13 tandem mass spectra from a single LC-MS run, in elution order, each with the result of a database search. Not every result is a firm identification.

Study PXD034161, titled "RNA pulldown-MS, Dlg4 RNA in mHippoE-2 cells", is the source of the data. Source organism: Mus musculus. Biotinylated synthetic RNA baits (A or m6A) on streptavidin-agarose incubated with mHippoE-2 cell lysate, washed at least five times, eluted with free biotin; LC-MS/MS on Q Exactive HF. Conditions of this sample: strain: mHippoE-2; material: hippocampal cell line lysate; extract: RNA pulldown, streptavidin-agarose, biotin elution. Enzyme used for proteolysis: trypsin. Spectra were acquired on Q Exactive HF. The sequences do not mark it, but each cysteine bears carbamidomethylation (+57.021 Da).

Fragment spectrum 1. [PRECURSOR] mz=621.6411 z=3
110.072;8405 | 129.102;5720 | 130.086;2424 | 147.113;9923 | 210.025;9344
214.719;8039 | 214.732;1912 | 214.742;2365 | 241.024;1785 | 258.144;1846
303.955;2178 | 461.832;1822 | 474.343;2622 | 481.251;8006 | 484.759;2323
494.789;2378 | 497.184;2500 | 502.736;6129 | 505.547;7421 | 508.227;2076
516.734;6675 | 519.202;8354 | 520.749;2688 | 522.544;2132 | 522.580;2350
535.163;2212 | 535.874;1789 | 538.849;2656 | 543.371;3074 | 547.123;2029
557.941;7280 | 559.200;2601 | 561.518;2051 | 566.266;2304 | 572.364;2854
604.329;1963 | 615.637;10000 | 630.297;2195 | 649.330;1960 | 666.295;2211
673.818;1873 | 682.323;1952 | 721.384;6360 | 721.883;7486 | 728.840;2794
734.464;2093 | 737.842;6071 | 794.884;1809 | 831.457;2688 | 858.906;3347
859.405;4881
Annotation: 147.113 y1, 604.329 y5, 831.457 y7, 484.759 y8++, 666.295 b5, 516.734 b8++, 566.266 b9++, 630.297 b10++, 673.818 b11++, 737.842 b12++, 858.906 b14++, 129.102 y1-H2O, 130.086 y1-NH3, 258.144 y2-H2O, 728.840 b12-H2O++, 615.637 p-H2O+++, 110.072 imm(H), 859.405 b14++ isotope
Matches: {"ERQHDQTHVQSQLEK": "99%"}
Share of listed intensity explained: 39% | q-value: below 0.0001 | Protein match: Centrosomal protein of 57 kDa (Cep57, Q8CEE0) | Species: Mus musculus

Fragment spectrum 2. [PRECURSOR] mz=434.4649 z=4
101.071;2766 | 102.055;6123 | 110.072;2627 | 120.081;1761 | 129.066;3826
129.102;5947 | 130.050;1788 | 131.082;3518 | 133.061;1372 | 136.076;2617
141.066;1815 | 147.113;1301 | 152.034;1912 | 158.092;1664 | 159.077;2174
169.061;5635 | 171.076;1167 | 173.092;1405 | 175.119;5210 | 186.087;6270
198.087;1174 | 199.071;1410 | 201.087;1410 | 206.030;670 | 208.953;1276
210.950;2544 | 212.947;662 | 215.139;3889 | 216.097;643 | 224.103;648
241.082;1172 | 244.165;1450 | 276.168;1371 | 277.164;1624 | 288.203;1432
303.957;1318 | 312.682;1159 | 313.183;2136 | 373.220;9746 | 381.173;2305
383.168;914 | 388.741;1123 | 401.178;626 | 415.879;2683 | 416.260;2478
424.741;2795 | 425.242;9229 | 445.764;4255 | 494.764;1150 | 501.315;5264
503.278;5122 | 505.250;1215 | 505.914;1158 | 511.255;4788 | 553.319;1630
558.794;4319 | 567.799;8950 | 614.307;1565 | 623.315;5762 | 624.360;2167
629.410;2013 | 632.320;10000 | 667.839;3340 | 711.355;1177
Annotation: 175.119 y1, 276.168 y2, 373.220 y3, 501.315 y4, 629.410 y5, 388.741 y6++, 445.764 y7++, 503.278 y8++, 567.799 y9++, 632.320 y10++, 667.839 y11++, 711.355 y12++, 186.087 b2, 401.178 b4, 494.764 y8-NH3++, 558.794 y9-H2O++, 623.315 y10-H2O++, 169.061 b2-NH3, 383.168 b4-H2O, 158.092 a2, 131.082 int. SA-CO, 141.066 int. SA-H2O, 159.077 int. SA, 173.092 int. AE-CO, 198.087 int. QS-H2O, 201.087 int. AE, 216.097 int. QS, 101.071 imm(Q), 102.055 imm(E), 120.081 imm(F)
Matches: {"GQQSAEEDNFKKPTR": "99%"}
Share of listed intensity explained: 58% | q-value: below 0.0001 | Protein match: Mortality factor 4-like protein 2 (Morf4l2, Q9R0Q4) | Species: Mus musculus

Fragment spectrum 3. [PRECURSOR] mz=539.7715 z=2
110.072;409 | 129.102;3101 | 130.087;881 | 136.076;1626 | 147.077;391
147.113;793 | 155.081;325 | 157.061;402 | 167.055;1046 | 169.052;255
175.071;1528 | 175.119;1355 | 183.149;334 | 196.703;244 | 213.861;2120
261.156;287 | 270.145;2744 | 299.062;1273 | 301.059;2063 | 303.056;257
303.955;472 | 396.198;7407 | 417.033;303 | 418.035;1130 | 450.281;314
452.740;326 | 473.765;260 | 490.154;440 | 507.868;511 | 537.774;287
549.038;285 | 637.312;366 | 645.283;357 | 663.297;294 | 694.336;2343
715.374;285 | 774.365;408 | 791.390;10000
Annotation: 147.113 y1, 261.156 y2, 637.312 y6, 694.336 y7, 791.390 y8, 396.198 y8++, 452.740 y9++, 175.071 b2, 129.102 y1-H2O, 130.087 y1-NH3, 774.365 y8-NH3, 157.061 b2-H2O, 270.145 b3-H2O, 147.077 a2, 155.081 int. PG
Matches: {"SSLPGSTTSNK": "99%"}
Share of listed intensity explained: 66% | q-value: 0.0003 | Protein match: Trinucleotide repeat-containing gene 6B protein (Tnrc6b, Q8BKI2) | Species: Mus musculus

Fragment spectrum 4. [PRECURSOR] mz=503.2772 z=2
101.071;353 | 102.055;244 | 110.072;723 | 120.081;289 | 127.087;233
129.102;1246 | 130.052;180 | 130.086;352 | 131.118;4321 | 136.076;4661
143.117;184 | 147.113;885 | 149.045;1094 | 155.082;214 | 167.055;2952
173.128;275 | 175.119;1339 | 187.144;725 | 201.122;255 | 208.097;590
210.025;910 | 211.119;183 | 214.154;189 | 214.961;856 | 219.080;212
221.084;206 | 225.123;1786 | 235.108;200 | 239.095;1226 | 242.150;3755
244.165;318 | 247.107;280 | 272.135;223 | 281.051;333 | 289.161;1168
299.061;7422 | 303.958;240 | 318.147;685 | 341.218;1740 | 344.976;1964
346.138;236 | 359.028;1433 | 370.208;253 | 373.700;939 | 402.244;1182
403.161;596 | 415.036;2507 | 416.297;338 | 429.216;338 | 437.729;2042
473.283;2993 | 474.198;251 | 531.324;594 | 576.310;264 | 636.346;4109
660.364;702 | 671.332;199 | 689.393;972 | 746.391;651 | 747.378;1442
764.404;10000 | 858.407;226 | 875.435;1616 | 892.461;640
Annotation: 175.119 y1, 289.161 y2, 402.244 y3, 473.283 y4, 636.346 y5, 764.404 y6, 892.461 y7, 242.150 b2, 370.208 b3, 272.135 y2-NH3, 747.378 y6-NH3, 875.435 y7-NH3, 225.123 b2-NH3, 214.154 a2, 235.108 int. YA, 101.071 imm(Q), 136.076 imm(Y)
Matches: {"LQQYALNR": "99%"}
Share of listed intensity explained: 45% | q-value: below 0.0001 | Protein match: Ribosomal biogenesis protein LAS1L (Las1l, A2BE28) | Species: Mus musculus

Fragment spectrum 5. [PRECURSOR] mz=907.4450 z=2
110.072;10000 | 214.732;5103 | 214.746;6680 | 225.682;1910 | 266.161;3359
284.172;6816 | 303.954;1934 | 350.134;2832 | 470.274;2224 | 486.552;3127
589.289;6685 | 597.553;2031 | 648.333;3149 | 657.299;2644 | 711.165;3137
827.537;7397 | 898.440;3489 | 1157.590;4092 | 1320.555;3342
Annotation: 284.172 y2, 470.274 y4, 1157.590 y12, 350.134 b3, 657.299 b6, 266.161 y2-H2O, 898.440 p-H2O++, 110.072 imm(H)
Matches: {"SFDLGHSGGTGQSISVHK": "60%", "something unlisted": "40%"}

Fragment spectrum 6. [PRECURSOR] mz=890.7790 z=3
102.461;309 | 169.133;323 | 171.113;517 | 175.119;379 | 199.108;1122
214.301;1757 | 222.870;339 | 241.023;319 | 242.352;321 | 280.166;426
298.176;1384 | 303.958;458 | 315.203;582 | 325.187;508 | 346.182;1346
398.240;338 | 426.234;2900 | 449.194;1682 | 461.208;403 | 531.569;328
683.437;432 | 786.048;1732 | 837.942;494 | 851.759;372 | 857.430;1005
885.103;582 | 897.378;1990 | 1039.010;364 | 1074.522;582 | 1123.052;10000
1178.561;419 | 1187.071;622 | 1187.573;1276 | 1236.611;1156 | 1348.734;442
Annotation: 175.119 y1, 346.182 y4, 461.208 y5, 897.378 y9, 449.194 y9++, 1039.010 y20++, 1074.522 y21++, 1123.052 y22++, 1187.071 y23++, 1236.611 y24++, 199.108 b2, 298.176 b3, 426.234 b4, 837.942 b16++, 1178.561 y23-NH3++, 280.166 b3-H2O, 171.113 a2, 398.240 a4, 885.103 p-NH3+++, 325.187 int. PVQ, 1187.573 y23++ isotope
Matches: {"TPVQPASLPLRGEQEAVPHSDDGGGR": "90%"}
Share of listed intensity explained: 77% | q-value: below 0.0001 | Protein match: Tastin (Troap, B7ZNG4) | Species: Mus musculus

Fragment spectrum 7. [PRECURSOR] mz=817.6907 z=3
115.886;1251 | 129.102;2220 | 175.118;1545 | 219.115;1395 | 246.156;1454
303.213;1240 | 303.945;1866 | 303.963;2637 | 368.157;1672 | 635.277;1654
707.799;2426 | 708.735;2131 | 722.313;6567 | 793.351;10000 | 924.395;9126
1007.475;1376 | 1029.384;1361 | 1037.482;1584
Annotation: 175.118 y1, 246.156 y2, 635.277 y5, 722.313 y6, 793.351 y7, 924.395 y8, 1037.482 y9, 368.157 b3, 1029.384 b8, 707.799 b11++
Matches: {"[-17.0265]-QQQQM[+15.9949]EQEKQELMASMEEAR": "90%"}
Share of listed intensity explained: 73% | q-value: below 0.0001 | Protein match: Plectin (Plec, Q9QXS1) | Species: Mus musculus

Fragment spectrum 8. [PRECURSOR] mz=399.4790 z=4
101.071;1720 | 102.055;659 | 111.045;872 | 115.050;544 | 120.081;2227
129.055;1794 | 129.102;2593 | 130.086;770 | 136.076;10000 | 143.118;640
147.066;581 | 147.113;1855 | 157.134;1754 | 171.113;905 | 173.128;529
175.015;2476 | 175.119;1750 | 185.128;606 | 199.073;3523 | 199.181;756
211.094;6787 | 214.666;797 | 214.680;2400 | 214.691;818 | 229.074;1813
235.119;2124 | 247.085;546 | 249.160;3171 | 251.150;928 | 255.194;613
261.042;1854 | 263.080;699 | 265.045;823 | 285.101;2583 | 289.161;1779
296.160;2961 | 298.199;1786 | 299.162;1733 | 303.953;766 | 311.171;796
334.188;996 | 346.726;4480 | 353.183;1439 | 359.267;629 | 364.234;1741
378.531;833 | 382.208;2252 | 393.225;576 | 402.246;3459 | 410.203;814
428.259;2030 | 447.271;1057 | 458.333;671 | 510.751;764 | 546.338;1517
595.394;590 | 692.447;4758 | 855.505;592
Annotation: 147.113 y1, 359.267 y3, 458.333 y4, 595.394 y5, 298.199 y5++, 692.447 y6, 346.726 y6++, 855.505 y7, 428.259 y7++, 129.102 y1-H2O, 130.086 y1-NH3, 296.160 b3-H2O, 353.183 b4-H2O, 410.203 b5-H2O, 102.055 a1, 334.188 int. PHV, 447.271 int. PHVL, 546.338 int. PHVLV, 101.071 imm(Q), 136.076 imm(Y)
Matches: {"EALGGQALYPHVLVK": "90%"}
Share of listed intensity explained: 41% | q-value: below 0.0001 | Protein match: Heterogeneous nuclear ribonucleoprotein U-like protein 1 (Hnrnpul1, Q8VDM6) | Species: Mus musculus

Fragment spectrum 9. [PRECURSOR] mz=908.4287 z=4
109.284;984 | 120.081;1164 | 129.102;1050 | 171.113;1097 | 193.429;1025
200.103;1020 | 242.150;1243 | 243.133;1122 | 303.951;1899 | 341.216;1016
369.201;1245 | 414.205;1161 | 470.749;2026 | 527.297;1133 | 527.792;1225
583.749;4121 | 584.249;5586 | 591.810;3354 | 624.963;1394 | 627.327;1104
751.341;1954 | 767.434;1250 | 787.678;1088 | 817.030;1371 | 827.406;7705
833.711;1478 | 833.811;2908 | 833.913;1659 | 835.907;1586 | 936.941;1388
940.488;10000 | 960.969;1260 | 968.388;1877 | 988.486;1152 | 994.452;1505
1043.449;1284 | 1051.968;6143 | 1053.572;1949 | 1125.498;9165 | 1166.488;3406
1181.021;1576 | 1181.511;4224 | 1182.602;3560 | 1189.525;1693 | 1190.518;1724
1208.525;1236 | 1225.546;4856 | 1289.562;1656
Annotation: 835.907 y16++, 936.941 y18++, 624.963 y18+++, 994.452 y19++, 1051.968 y20++, 1125.498 y21++, 1189.525 y22++, 817.030 y23+++, 1289.562 y24++, 827.406 b8, 414.205 b8++, 940.488 b9, 470.749 b9++, 1053.572 b10, 527.297 b10++, 1182.602 b11, 591.810 b11++, 627.327 b12++, 129.102 y1-H2O, 1043.449 y20-NH3++, 1181.021 y22-NH3++, 171.113 int. GL, 200.103 int. AQ, 243.133 int. IE, 120.081 imm(F)
Matches: {"KGWSGPDVIIEAQFDDSDSEDRHGNTSGLVDGVK": "90%"}
Share of listed intensity explained: 58% | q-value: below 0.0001 | Protein match: DIS3-like exonuclease 2 (Dis3l2, Q8CI75) | Species: Mus musculus

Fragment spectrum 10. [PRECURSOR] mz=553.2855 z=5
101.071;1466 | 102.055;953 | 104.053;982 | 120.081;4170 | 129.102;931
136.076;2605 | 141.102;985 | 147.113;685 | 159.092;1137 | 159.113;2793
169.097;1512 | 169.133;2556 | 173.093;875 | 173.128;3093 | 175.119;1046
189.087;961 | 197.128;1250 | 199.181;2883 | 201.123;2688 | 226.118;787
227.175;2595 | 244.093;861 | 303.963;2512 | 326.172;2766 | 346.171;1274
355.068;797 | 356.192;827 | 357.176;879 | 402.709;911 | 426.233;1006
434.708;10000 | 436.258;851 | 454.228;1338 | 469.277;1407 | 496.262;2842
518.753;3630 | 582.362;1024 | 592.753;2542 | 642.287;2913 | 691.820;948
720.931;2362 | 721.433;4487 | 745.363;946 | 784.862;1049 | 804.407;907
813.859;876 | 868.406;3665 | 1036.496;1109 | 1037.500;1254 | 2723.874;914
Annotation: 175.119 y1, 496.262 y4, 868.406 y7, 434.708 y7++, 1036.496 y9, 518.753 y9++, 346.171 y9+++, 745.363 y14++, 227.175 b2, 469.277 b5, 582.362 b6, 804.407 y7-CH4SO, 402.709 y7-CH4SO++, 199.181 a2, 226.118 int. GAP, 326.172 int. PVE, 356.192 int. LGGQ, 357.176 int. VEGA, 454.228 int. PVEGA, 101.071 imm(Q), 102.055 imm(E), 104.053 imm(M), 1037.500 y9 isotope
Matches: {"ILGGQLMSVSSSLPVEGAPAPQM[+15.9949]PHSR": "90%"}
Share of listed intensity explained: 48% | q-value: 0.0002 | Protein match: 3'-5' exoribonuclease 1 (Eri1, Q7TMF2) | Species: Mus musculus

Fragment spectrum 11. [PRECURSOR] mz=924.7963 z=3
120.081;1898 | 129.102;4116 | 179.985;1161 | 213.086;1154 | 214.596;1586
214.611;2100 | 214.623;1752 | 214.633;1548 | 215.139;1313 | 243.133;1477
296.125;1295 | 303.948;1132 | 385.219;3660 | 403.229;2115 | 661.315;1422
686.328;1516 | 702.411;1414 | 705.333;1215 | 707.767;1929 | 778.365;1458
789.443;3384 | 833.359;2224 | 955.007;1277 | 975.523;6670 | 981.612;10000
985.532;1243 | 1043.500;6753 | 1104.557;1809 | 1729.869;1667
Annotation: 403.229 y4, 702.411 y7, 789.443 y8, 975.523 y9, 1104.557 y10, 1729.869 y17, 385.219 b3, 686.328 b6, 833.359 b7, 1043.500 b9, 778.365 b15++, 129.102 y1-H2O, 705.333 b13-H2O++, 213.086 int. DP, 215.139 int. LE-CO, 243.133 int. LE
Matches: {"RLDPGM[+15.9949]M[+15.9949]PLPDTAAGLEWSSLVNAAK": "90%"}
Share of listed intensity explained: 60% | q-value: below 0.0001 | Protein match: Signal-induced proliferation-associated 1-like protein 3 (Sipa1l3, G3X9J0) | Species: Mus musculus

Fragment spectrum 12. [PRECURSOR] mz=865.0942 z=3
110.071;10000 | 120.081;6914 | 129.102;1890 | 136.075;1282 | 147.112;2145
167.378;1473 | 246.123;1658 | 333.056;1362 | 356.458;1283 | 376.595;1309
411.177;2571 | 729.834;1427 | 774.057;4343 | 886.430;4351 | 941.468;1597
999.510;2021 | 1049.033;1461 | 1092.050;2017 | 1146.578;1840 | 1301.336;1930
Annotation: 147.112 y1, 886.430 y8, 999.510 y9, 1146.578 y10, 941.468 y17++, 1092.050 y20++, 774.057 y21+++, 411.177 b3, 129.102 y1-H2O, 246.123 a2, 110.071 imm(H), 120.081 imm(F)
Matches: {"SWHSLTPVSSDHLFLFGGFTTEK": "90%"}
Share of listed intensity explained: 78% | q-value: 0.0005

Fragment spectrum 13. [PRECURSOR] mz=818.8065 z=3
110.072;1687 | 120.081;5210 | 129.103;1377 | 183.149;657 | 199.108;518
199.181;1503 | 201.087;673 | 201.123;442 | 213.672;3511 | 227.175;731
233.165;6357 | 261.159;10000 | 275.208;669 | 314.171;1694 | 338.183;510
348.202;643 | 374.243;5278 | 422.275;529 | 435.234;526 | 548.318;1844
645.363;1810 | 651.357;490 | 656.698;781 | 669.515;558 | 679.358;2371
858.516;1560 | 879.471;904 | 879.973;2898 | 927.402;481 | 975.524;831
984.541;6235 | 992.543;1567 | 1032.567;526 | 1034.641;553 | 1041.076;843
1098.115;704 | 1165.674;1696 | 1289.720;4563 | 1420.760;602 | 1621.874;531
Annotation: 275.208 y2, 422.275 y3, 992.543 y8, 1289.720 y11, 645.363 y11++, 1420.760 y12, 879.471 y15++, 984.541 y17++, 1041.076 y18++, 261.159 b2, 374.243 b3, 1034.641 b9, 1165.674 b10, 129.103 y1-H2O, 975.524 y8-NH3, 1032.567 y18-NH3++, 233.165 a2, 199.108 int. PT, 199.181 int. LI-CO, 201.123 int. SL, 227.175 int. LI, 338.183 int. LHS, 348.202 int. PLH, 435.234 int. PLHS, 548.318 int. PLHSL, 679.358 int. PLHSLM, 110.072 imm(H), 120.081 imm(F)
Matches: {"FLIIPLHSLMPTVNQTQVFKK": "90%"}
Share of listed intensity explained: 81% | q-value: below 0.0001 | Protein match: ATP-dependent DNA/RNA helicase DHX36 (Dhx36, Q8VHK9) | Species: Mus musculus